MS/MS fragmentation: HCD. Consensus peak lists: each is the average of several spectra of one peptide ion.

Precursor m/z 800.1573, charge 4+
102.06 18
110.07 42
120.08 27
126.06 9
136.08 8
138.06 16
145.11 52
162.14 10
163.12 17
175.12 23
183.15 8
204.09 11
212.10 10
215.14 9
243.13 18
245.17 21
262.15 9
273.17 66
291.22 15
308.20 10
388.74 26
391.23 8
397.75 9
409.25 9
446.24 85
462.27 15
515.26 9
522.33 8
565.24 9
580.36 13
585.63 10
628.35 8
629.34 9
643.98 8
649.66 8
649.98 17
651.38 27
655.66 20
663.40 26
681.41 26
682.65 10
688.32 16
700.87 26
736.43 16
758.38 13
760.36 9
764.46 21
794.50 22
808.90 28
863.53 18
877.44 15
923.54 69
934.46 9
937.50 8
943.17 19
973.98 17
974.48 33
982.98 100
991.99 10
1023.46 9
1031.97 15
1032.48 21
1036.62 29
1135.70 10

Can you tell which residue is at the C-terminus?
Arginine, i.e. R.

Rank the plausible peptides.
[iTRAQ4plex]-QPPLTLELVPNHTDSLNSSQRLS[Phospho]PSSR (95%)

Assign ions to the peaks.
175.12 y1, 262.15 y2, 446.24 y4, 1031.97 y18^2, 688.32 y18^3, 273.17 b1, 580.36 b4, 681.41 b5, 794.50 b6, 923.54 b7, 1036.62 b8, 1135.70 b9, 515.26 y5-98, 628.35 y6-98, 700.87 y13-98^2, 758.38 y14-98^2, 808.90 y15-98^2, 877.44 y16-98^2, 934.46 y17-98^2, 982.98 y18-98^2, 1023.46 y18-17^2, 663.40 b5-18, 245.17 a1, 212.10 internal-PN, 215.14 internal-LT, 243.13 internal-LE, 308.20 internal-PPL, 409.25 internal-PPLT, 522.33 internal-PPLTL, 565.24 internal-PNHTD, 651.38 internal-PPLTLE, 102.06 imm. E, 110.07 imm. H, 145.11 cleaved tag, 1032.48 y18^2+i